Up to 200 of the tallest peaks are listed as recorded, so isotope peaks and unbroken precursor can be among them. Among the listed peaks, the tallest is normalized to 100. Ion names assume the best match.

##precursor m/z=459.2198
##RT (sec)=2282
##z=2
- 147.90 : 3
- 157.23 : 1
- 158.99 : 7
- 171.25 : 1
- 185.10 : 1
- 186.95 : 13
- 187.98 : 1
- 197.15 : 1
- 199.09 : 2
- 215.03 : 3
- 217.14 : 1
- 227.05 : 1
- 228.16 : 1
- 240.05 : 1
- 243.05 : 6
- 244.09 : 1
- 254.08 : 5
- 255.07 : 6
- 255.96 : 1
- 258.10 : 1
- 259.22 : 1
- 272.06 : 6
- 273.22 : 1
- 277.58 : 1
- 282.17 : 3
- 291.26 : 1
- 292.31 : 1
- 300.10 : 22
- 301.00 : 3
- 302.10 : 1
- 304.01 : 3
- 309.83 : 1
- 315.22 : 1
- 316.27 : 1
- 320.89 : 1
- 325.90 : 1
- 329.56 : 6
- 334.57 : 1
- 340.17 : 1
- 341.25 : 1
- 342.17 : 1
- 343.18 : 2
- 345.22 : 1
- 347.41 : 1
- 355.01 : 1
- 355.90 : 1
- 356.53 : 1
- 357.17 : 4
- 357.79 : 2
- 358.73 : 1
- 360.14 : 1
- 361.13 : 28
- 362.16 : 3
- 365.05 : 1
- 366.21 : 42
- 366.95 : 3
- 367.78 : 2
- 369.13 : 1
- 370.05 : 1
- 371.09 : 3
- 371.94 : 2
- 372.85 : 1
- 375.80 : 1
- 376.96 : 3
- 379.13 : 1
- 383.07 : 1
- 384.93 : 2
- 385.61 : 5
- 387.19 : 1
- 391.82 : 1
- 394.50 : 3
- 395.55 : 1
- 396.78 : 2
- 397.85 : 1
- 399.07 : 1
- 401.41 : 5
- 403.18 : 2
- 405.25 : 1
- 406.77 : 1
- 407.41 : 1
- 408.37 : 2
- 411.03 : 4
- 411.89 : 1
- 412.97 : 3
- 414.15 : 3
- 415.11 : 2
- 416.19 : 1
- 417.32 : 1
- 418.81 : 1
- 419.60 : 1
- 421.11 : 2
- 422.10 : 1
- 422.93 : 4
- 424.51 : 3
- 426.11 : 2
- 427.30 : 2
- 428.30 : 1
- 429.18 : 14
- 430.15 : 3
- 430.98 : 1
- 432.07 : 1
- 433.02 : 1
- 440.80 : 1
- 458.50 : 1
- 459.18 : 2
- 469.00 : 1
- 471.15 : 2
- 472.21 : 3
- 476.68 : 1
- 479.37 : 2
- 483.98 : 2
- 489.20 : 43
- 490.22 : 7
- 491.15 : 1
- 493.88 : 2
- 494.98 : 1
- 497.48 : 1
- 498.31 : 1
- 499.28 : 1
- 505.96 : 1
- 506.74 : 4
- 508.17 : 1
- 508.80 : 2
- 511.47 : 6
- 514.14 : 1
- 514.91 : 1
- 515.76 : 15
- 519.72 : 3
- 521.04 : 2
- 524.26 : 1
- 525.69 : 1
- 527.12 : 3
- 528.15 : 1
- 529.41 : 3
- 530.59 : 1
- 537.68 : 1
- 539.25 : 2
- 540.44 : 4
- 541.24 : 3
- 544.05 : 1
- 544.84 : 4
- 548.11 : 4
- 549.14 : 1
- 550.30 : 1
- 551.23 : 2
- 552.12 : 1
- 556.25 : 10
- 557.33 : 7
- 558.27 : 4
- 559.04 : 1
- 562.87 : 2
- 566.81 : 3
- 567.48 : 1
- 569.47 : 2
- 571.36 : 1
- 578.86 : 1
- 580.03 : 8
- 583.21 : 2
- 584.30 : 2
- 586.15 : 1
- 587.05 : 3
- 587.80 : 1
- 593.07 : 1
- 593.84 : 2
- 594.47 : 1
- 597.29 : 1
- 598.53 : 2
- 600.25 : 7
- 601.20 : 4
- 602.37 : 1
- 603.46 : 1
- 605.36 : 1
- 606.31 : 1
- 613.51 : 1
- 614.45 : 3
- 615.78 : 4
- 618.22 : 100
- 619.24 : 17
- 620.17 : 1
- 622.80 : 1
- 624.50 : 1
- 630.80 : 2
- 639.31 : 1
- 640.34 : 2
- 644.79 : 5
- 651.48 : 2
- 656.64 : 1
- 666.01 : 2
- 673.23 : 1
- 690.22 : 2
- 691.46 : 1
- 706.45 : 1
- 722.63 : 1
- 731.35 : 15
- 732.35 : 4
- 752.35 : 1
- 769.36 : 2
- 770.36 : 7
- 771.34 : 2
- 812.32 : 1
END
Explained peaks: 361.13: y3 +GRE; 489.20: y4 +Q; 618.22: y5 +E; 731.35: y6 +I; 366.21: y6++; 186.95: b2 +DA; 300.10: b3 +I; 429.18: b4 +E; 770.36: b7 +QGR; 471.15: y4-H2O; 472.21: y4-NH3; 600.25: y5-H2O; 282.17: b3-H2O; 158.99: a2; 272.06: a3; 362.16: y3 M+1; 430.15: b4 M+1; 490.22: y4 M+1; 619.24: y5 M+1; 732.35: y6 M+1; 771.34: b7 M+1
Candidate: DAIEQGRE (0.99)
Monoisotopic mass: 916.4250 Da; Matched intensity: 50%; Backbone bonds with an ion: 5 of 7; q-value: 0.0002; Species: Schizosaccharomyces pombe; Measured neutral mass: 916.425 Da

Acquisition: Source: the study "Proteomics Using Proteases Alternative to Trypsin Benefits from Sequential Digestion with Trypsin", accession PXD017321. The sample was taken from Schizosaccharomyces pombe OY26. Conditions of this sample: strain: oy26; material: whole cell lysate; extract: in-gel digest with GluC. The protease here was Glu-C. The mass spectrometer used was LTQ Orbitrap Elite, with CID as the fragmentation method. The fragment scans are low resolution (about ±0.5 m/z).